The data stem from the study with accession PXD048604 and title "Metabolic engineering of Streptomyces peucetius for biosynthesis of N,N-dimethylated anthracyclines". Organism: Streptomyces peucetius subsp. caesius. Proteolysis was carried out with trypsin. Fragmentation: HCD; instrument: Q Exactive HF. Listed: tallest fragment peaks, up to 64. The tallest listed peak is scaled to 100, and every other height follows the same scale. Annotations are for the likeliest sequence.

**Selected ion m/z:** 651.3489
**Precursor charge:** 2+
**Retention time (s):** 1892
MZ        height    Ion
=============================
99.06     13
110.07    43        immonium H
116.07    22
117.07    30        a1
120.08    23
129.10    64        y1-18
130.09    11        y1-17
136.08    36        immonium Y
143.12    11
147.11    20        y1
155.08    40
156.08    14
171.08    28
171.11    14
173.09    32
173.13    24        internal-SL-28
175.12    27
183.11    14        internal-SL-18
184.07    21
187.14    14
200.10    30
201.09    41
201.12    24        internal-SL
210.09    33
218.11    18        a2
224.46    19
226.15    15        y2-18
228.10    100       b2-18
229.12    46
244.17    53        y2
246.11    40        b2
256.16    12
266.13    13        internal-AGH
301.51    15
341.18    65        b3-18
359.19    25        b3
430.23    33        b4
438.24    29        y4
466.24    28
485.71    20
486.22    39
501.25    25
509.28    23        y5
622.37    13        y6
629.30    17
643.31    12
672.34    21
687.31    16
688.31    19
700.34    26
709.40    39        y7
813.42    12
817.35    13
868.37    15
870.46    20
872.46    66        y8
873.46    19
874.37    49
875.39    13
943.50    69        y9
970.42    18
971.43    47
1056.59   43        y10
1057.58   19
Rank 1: [+57.0215]-STLAYSLAGHPK
Certainty: moderate